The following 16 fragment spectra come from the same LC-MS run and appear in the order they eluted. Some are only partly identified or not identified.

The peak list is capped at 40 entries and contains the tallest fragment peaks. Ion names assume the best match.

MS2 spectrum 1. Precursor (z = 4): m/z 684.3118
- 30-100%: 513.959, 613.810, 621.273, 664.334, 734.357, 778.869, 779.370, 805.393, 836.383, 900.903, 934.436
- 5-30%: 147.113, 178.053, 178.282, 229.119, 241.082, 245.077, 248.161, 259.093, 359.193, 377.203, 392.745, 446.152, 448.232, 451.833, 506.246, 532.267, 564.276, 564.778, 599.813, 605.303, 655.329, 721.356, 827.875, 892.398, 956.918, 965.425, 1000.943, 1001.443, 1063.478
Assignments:
* 147.11 = y1
* 248.16 = y2
* 377.20 = y3
* 506.25 = y4
* 621.27 = y5
* 734.36 = y6
* 805.39 = y7
* 934.44 = y8
* 1063.48 = y9
* 564.28 = b11^2
* 613.81 = b12^2
* 664.33 = b13^2
* 721.36 = b14^2
* 778.87 = b15^2
* 836.38 = b16^2
* 900.90 = b17^2
* 965.43 = b18^2
* 1000.94 = b19^2
* 359.19 = y3-H2O
* 605.30 = b12-NH3^2
* 655.33 = b13-H2O^2
* 827.88 = b16-NH3^2
* 892.40 = b17-NH3^2
* 956.92 = b18-NH3^2
* 229.12 = internal LD
* 241.08 = internal EE-H2O
* 245.08 = internal DE
* 259.09 = internal EE
* 446.15 = internal TNDD
* 564.78 = b11^2 13C
* 779.37 = b15^2 13C
* 1001.44 = b19^2 13C
Top hit: KASN(+0.98)GNARPETVTNDDEEALDEETK - leaning or KASNGN(+0.98)ARPETVTNDDEEALDEETK - doubtful
The peaks do not settle the modification site.

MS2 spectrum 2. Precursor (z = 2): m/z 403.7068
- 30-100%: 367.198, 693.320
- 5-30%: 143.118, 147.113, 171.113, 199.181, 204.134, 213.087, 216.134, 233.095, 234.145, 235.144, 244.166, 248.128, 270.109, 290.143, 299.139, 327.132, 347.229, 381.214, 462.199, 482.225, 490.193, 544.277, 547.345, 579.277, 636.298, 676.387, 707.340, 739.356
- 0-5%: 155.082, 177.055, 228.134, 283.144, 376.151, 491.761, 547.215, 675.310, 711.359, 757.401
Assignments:
* 147.11 = y1
* 204.13 = y2
* 367.20 = y3
* 482.23 = y4
* 579.28 = y5
* 290.14 = y5^2
* 636.30 = y6
* 693.32 = y7
* 171.11 = b2
* 228.13 = b3
* 675.31 = y7-H2O
* 143.12 = a2
* 155.08 = internal GP
* 213.09 = internal PD
* 270.11 = internal GPD
* 327.13 = internal GGPD
* 376.15 = internal PDY
Top hit: LGGPDYGK - confident
Mods: none
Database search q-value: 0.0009

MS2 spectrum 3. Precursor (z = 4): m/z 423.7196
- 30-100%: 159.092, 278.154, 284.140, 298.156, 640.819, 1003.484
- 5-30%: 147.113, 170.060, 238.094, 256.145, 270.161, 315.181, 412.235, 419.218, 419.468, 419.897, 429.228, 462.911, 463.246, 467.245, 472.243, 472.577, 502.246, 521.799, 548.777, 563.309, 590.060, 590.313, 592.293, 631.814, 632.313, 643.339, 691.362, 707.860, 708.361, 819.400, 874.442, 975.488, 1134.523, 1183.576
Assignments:
* 147.11 = y1
* 278.15 = y2
* 467.25 = y7^2
* 548.78 = y8^2
* 1183.58 = y9
* 592.29 = y9^2
* 640.82 = y10^2
* 284.14 = b2
* 412.24 = b3
* 643.34 = b10^2
* 429.23 = b10^3
* 707.86 = b11^2
* 472.24 = b11^3
* 631.81 = y10-H2O^2
* 632.31 = y10-NH3^2
* 256.15 = a2
* 419.22 = precursor-H2O^4
* 419.47 = precursor-NH3^4
* 315.18 = internal WK
* 159.09 = imm W
* 472.58 = b11^3 13C
* 708.36 = b11^2 13C
Top hit: PWKPSYERIQEMK - confident
Mods: none
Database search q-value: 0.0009

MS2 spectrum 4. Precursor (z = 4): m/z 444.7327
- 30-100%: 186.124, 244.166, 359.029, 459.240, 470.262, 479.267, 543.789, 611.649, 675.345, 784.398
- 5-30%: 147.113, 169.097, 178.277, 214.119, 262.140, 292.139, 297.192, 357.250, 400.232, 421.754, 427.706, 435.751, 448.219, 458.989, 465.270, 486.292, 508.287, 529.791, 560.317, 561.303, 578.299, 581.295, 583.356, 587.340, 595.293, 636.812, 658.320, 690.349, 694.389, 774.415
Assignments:
* 147.11 = y1
* 244.17 = y2
* 357.25 = y3
* 486.29 = y4
* 587.34 = y5
* 690.35 = y6
* 400.23 = b6^2
* 435.75 = b7^2
* 479.27 = b8^2
* 543.79 = b9^2
* 595.29 = b10^2
* 470.26 = b8-H2O^2
* 636.81 = b11-H2O^2
Top hit: ERRPFLASECTELPK - confident
Mods: none
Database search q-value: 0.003

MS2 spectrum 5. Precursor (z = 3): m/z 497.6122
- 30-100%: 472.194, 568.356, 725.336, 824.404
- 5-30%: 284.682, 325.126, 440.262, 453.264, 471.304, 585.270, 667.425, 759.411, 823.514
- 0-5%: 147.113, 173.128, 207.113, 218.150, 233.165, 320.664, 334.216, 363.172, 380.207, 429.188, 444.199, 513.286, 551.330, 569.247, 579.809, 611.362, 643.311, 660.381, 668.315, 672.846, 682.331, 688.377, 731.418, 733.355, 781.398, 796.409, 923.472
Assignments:
* 147.11 = y1
* 218.15 = y2
* 471.30 = y4
* 568.36 = y5
* 284.68 = y5^2
* 667.43 = y6
* 334.22 = y6^2
* 823.51 = y8
* 325.13 = b3
* 472.19 = b4
* 569.25 = b5
* 668.32 = b6
* 725.34 = b7
* 363.17 = b7^2
* 824.40 = b8
* 923.47 = b9
* 551.33 = y5-NH3
* 444.20 = a4
* 796.41 = a8
Top hit: (+43.01)-GSHFPVGVVPPRAK - fairly confident
Mods: carbamylation on the N-terminus
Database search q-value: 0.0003

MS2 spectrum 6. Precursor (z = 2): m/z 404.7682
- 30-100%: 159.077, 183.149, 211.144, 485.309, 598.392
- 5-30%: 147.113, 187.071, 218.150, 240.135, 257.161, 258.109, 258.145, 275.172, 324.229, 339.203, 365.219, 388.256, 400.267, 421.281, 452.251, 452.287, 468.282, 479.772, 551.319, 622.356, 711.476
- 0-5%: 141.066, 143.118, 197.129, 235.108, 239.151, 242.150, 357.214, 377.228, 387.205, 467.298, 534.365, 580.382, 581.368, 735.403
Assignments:
* 147.11 = y1
* 275.17 = y2
* 388.26 = y3
* 485.31 = y4
* 598.39 = y5
* 711.48 = y6
* 211.14 = b2
* 324.23 = b3
* 421.28 = b4
* 534.37 = b5
* 257.16 = y2-H2O
* 258.15 = y2-NH3
* 467.30 = y4-H2O
* 468.28 = y4-NH3
* 581.37 = y5-NH3
* 183.15 = a2
* 242.15 = internal LQ
* 339.20 = internal PLQ
* 452.29 = internal IPLQ
Top hit: PLIPLQK - fairly confident
Mods: none

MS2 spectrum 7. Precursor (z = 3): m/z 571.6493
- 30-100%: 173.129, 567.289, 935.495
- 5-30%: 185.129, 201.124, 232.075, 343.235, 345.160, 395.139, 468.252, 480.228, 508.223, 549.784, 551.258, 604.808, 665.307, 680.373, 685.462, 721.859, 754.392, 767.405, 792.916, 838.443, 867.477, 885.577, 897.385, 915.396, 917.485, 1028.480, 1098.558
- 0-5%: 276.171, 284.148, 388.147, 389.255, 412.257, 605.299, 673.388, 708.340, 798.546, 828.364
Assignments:
* 685.46 = y6
* 343.24 = y6^2
* 798.55 = y7
* 885.58 = y8
* 551.26 = b4
* 665.31 = b5
* 828.36 = b6
* 915.40 = b7
* 1028.48 = b8
* 897.39 = b7-H2O
Top hit: (+43.01)-RSTYNYSLPITVKK - doubtful

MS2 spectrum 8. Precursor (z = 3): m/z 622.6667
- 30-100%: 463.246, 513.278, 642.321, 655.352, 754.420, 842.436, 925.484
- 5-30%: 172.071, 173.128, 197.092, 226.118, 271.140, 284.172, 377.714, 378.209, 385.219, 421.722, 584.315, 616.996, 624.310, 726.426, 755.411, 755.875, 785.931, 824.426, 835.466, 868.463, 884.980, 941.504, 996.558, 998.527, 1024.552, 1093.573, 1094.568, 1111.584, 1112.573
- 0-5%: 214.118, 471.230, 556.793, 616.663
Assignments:
* 284.17 = y2
* 385.22 = y3
* 513.28 = y5
* 642.32 = y6
* 755.41 = y7
* 378.21 = y7^2
* 842.44 = y8
* 421.72 = y8^2
* 941.50 = y9
* 998.53 = y10
* 1112.57 = y11
* 556.79 = y11^2
* 471.23 = b4
* 584.32 = b5
* 655.35 = b6
* 754.42 = b7
* 377.71 = b7^2
* 868.46 = b8
* 925.48 = b9
* 463.25 = b9^2
* 1024.55 = b10
* 1111.58 = b11
* 624.31 = y6-H2O
* 824.43 = y8-H2O
* 1093.57 = b11-H2O
* 1094.57 = b11-NH3
* 726.43 = a7
* 996.56 = a10
* 616.66 = precursor-H2O^3
* 617.00 = precursor-NH3^3
* 172.07 = internal NG
* 214.12 = internal VN
* 271.14 = internal VNG
Top hit: (+43.01)-GDRVLAVNGVSLEGATHK - fairly confident
Mods: carbamylation on the N-terminus
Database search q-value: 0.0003

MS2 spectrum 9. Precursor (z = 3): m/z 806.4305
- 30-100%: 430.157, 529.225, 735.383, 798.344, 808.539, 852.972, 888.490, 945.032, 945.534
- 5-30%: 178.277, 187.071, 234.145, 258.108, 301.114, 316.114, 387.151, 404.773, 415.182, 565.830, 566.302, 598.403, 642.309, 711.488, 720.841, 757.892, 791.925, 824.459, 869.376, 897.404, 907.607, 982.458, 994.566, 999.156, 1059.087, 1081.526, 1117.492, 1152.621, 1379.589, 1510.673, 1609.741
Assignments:
* 598.40 = y5
* 711.49 = y6
* 808.54 = y7
* 404.77 = y7^2
* 907.61 = y8
* 824.46 = y14^2
* 852.97 = y15^2
* 888.49 = y16^2
* 945.03 = y17^2
* 994.57 = y18^2
* 1059.09 = y19^2
* 301.11 = b3
* 430.16 = b4
* 529.23 = b5
* 642.31 = b6
* 1510.67 = b14
* 1609.74 = b15
* 187.07 = internal GE
* 316.11 = internal GEE
* 415.18 = internal GEEV
* 945.53 = y17^2 13C
Top hit: (+43.01)-AGEEVIAGPERENDVPLVVRPK - tentative

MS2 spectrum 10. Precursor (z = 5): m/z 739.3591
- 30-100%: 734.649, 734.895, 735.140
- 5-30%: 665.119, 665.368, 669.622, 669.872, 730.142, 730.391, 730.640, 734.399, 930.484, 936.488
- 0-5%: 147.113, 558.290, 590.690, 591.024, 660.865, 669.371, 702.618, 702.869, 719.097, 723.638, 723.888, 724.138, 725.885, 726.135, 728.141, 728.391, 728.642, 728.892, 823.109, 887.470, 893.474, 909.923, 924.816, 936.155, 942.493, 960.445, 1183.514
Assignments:
* 147.11 = y1
* 558.29 = y5
* 909.92 = y16^2
* 960.45 = y17^2
Top hit: LQLSKDDIATIETSEQTAEAMHYDISKDPNAEK with an M+1 precursor - tentative

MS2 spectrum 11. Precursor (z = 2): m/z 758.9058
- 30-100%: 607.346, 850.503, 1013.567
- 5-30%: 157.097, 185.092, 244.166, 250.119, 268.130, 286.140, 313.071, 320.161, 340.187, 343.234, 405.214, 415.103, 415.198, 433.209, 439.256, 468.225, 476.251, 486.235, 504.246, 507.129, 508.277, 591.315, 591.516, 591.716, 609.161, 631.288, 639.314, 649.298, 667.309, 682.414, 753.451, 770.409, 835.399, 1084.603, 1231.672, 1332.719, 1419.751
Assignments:
* 244.17 = y2
* 343.23 = y3
* 682.41 = y6
* 753.45 = y7
* 850.50 = y8
* 1013.57 = y9
* 1084.60 = y10
* 1231.67 = y11
* 1332.72 = y12
* 1419.75 = y13
* 185.09 = b2
* 286.14 = b3
* 433.21 = b4
* 504.25 = b5
* 667.31 = b6
* 835.40 = b8
* 268.13 = b3-H2O
* 415.20 = b4-H2O
* 486.24 = b5-H2O
* 649.30 = b6-H2O
* 157.10 = a2
* 405.21 = a4
* 476.25 = a5
* 639.31 = a6
* 320.16 = internal TFA
* 340.19 = internal PLE
* 439.26 = internal PLEV
* 508.28 = internal PAPLE
* 607.35 = internal PAPLEV
Top hit: PSTFAYPAPLEVPK - confident
Mods: none
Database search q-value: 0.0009

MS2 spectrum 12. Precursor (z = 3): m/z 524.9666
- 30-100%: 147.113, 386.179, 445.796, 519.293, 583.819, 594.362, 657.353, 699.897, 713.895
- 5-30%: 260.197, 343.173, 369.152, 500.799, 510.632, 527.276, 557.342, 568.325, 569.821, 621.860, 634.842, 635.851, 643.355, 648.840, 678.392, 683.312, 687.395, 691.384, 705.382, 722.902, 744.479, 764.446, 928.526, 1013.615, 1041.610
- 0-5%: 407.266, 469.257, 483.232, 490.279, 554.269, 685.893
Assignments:
* 147.11 = y1
* 260.20 = y2
* 407.27 = y3
* 445.80 = y7^2
* 594.36 = y10^2
* 687.40 = y12^2
* 386.18 = b3
* 483.23 = b4
* 554.27 = b5
* 683.31 = b6
* 527.28 = b9^2
* 583.82 = b10^2
* 657.35 = b11^2
* 713.90 = b12^2
* 678.39 = y12-H2O^2
* 369.15 = b3-NH3
* 648.84 = b11-NH3^2
* 705.38 = b12-NH3^2
* 519.29 = precursor-NH3^3
Top hit: (+43.01)-RADPAELRTIFLK - fairly confident
Mods: carbamylation on the N-terminus
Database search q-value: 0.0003

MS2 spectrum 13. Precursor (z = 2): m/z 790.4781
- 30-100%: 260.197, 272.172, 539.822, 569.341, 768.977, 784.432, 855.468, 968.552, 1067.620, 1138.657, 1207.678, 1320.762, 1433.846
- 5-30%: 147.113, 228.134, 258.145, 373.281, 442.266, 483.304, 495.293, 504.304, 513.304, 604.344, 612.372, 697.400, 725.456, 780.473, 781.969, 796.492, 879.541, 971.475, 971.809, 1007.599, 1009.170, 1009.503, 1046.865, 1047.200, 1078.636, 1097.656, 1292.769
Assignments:
* 147.11 = y1
* 260.20 = y2
* 373.28 = y3
* 1097.66 = y10
* 228.13 = b2
* 483.30 = b4
* 780.47 = b7
* 879.54 = b8
* 1007.60 = b9
* 504.30 = b9^2
* 1078.64 = b10
* 539.82 = b10^2
* 1207.68 = b11
* 604.34 = b11^2
* 1320.76 = b12
* 1433.85 = b13
* 495.29 = b9-H2O^2
* 1292.77 = a12
* 781.97 = precursor-NH3^2
Top hit: (+43.01)-LAVRPLSVQAEILK - tentative

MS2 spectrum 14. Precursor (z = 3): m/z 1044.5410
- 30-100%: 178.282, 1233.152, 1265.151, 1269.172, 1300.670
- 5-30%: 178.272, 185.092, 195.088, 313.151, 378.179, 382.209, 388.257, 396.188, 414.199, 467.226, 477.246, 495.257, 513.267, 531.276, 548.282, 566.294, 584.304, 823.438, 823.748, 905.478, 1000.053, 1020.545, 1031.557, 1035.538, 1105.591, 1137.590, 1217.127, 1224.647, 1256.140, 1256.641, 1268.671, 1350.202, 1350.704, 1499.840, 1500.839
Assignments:
* 388.26 = y3
* 905.48 = y7
* 1031.56 = y18^2
* 1137.59 = y20^2
* 1265.15 = y23^2
* 1300.67 = y24^2
* 1350.20 = y25^2
* 531.28 = b6
* 1105.59 = y20-CH4SO^2
* 1233.15 = y23-CH4SO^2
* 1256.14 = y23-H2O^2
* 1256.64 = y23-NH3^2
* 1268.67 = y24-CH4SO^2
* 313.15 = b4-H2O
* 414.20 = b5-H2O
* 513.27 = b6-H2O
* 584.30 = b7-H2O
* 185.09 = internal PS
* 1269.17 = y24-CH4SO^2 13C
* 1350.70 = y25^2 13C
Top hit: AGTTTVAPSAPDISANSRSLSQILM(+15.99)EQLQK with an M+1 precursor - tentative

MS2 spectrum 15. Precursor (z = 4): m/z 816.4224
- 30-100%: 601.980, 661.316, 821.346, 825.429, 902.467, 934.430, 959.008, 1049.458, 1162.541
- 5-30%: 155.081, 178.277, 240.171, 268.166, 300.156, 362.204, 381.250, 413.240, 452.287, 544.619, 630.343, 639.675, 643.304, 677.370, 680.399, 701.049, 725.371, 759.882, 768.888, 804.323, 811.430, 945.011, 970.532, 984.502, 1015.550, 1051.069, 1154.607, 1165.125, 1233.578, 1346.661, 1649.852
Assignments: -
Top hit: no peptide assigned

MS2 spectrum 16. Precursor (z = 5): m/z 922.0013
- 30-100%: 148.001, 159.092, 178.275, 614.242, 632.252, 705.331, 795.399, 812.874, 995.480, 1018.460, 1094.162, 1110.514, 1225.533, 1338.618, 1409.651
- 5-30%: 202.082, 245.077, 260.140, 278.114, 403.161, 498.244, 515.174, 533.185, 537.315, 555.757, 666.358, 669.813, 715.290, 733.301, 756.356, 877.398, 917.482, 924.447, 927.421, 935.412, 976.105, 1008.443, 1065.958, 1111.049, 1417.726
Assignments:
* 537.32 = y4
* 666.36 = y5
* 795.40 = y6
* 924.45 = y7
* 995.48 = y8
* 498.24 = y8^2
* 1110.51 = y9
* 555.76 = y9^2
* 1225.53 = y10
* 1338.62 = y11
* 669.81 = y11^2
* 1409.65 = y12
* 705.33 = y12^2
* 812.87 = y14^2
* 877.40 = y15^2
* 1008.44 = y17^2
* 1065.96 = y18^2
* 202.08 = b2
* 533.19 = b5
* 632.25 = b6
* 733.30 = b7
* 515.17 = b5-H2O
* 614.24 = b6-H2O
* 715.29 = b7-H2O
* 245.08 = internal DE
* 278.11 = internal YN
* 403.16 = internal TWD
* 159.09 = imm W
Top hit: NSDDTVTWDEYNIQM(+15.99)YDRVIDFDENTALDDAEEESFRK with an M+1 precursor - leaning or NSDDTVTW(+15.99)DEYNIQMYDRVIDFDENTALDDAEEESFRK with an M+1 precursor - doubtful
The peaks do not settle the modification site.

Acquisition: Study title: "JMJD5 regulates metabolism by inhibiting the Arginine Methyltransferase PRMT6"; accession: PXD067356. Organisms in this study: Homo sapiens and Mus musculus. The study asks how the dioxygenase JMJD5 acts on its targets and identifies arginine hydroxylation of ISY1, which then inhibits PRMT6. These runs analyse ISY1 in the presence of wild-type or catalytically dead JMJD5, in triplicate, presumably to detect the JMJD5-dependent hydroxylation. The sample: genotype: JMJD5 catalytically dead mutant. The proteins underwent trypsin digestion. MS2 spectra: HCD, acquired on Orbitrap Fusion Lumos.